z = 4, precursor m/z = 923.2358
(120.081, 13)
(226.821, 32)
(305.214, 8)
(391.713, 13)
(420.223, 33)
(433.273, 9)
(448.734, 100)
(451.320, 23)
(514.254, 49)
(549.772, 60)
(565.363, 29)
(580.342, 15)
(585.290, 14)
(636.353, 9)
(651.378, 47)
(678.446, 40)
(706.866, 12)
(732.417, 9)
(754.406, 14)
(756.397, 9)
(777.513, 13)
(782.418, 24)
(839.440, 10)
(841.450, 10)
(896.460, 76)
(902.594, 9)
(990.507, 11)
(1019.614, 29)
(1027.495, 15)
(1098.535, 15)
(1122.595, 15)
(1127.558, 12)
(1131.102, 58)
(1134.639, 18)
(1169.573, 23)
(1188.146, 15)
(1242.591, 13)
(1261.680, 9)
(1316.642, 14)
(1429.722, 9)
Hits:
* (+304.21)-GAFAMGGMAAFIPSK(+304.21)DEEHN(+0.98)NQVLNK(+304.21) (prob. 95%)
Theoretical neutral mass: 3688.9163 Da; Precursor mass error: -0.6 ppm; Explained intensity: 59%; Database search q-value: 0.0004; Precursor neutral mass: 3688.914 Da; Order not fixed by the main ion series: G1-A2, P13-E18, N21-Q22
Assignments: 896.460 -> b7, 1131.102 -> y14^2+, 651.378 -> b4, 678.446 -> y3, 1019.614 -> y6, 565.363 -> y2, 782.418 -> b5, 451.320 -> y1, 1169.573 -> b10, 1134.639 -> y7, 580.342 -> b3, 1122.595 -> y14-NH3^2+, 1027.495 -> b8, 1098.535 -> b9, 754.406 -> y14^3+, 1316.642 -> b11, 120.081 -> Imm-F, 777.513 -> y4, 990.507 -> internal PSK(+304.21)DEE, 839.440 -> b6, 756.397 -> y10-H2O^2+, 636.353 -> y8^2+, 732.417 -> internal PSK(+304.21)D, 1429.722 -> b12, 433.273 -> b2, 305.214 -> tag ion

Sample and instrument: The proteins had been digested by trypsin. Note that the instrument was Orbitrap Fusion Lumos.